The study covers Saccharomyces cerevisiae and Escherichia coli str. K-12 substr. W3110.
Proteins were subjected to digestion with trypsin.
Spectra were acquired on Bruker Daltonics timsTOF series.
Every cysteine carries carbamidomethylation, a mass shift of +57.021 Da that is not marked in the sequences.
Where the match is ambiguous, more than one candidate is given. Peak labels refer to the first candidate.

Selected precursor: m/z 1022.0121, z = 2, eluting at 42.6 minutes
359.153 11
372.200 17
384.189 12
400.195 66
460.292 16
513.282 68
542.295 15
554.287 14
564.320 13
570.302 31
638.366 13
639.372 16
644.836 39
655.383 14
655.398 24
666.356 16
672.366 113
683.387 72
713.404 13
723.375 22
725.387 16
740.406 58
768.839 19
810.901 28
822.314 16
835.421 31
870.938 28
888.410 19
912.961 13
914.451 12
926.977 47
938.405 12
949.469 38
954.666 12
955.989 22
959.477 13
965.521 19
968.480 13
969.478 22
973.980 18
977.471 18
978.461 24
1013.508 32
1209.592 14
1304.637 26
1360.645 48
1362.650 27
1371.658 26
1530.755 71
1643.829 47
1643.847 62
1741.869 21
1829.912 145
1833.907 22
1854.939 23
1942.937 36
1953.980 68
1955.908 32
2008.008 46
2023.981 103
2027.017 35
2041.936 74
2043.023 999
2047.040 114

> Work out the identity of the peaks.
460.292: y4
672.366: y6 +PD
835.421: y7 +Y
949.469: y8 +N
1360.645: y12
1530.755: y14 +GL
1643.847: y15 +L
1829.912: y16 +W
400.195: b3 +VNW
513.282: b4 +L
570.302: b5 +G
683.387: b6 +L
740.406: b7 +G
965.521: b9 +PQ
1371.658: b12 +ENY
926.977: b16²⁺
1953.980: b17 +T
666.356: b6-NH3
723.375: b7-NH3
968.480: b17-H2O²⁺
372.200: a3
1013.508: p-NH3²⁺
2043.023: p

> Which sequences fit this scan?
VNWLGLGPQENYPDRLTA
Probability correct: 99%
Also possible: none in contention

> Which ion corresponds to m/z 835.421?
m/z 835.421 is due to y7, that is, the last 7 residues (YPDRLTA), charge 1+.

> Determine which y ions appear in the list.
y4, y6, y7, y8, y12, y14, y15 and y16.

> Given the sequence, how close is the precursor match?
Since the calculated m/z is 1022.0183, the error works out to -6.1 ppm.